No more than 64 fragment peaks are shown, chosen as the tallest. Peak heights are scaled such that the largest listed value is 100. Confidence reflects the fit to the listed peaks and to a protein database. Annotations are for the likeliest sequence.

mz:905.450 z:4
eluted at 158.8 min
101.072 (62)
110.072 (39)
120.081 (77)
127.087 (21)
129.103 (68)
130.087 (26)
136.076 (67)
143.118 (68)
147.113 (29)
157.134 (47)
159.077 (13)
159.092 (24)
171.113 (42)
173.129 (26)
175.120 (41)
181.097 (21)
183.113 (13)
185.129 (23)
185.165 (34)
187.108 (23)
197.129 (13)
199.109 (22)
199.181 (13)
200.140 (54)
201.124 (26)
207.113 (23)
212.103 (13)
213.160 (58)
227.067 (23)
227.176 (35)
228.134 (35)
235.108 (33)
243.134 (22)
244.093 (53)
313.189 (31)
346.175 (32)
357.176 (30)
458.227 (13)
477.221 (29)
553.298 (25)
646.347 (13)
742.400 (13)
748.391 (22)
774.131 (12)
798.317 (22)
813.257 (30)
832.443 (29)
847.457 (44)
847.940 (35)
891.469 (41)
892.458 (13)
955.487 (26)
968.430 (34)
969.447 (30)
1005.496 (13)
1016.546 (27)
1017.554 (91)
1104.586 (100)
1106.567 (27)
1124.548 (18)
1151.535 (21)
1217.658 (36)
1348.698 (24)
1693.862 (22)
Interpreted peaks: 147.11 -> y1 +K, 1017.55 -> y10, 1104.59 -> y11 +S, 1217.66 -> y12 +I, 1348.70 -> y13 +M, 748.39 -> y14^2 +F, 1693.86 -> y16 +PT, 847.46 -> y16^2, 171.11 -> b2 +GI, 968.43 -> b9, 129.10 -> y1-H2O, 130.09 -> y1-NH3, 143.12 -> a2, 346.18 -> PTF internal, 357.18 -> LQD internal, 101.07 -> imm(Q), 110.07 -> imm(H), 120.08 -> imm(F)
Best match: GISEDSHLESLQDVGQSAAPTFMISPETVTGTGKK via the M+1 peak
Confidence: 0.90
Mods: none; Chemical formula: C154H249N41O57S; Calculated mass: 3616.7567 Da; Cleavages seen: 9 of 34; Species: Homo sapiens; Observed mass: 3617.771 Da (M+1 peak)

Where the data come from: The material is from Homo sapiens. The sample: material: peripheral blood mononuclear cells; treatment: inflammatory stimulation; extract: cytoplasmic protein fraction; method: Q Exactive, shotgun LC-MS/MS. Proteins were cut into peptides with trypsin. Fragmentation | HCD.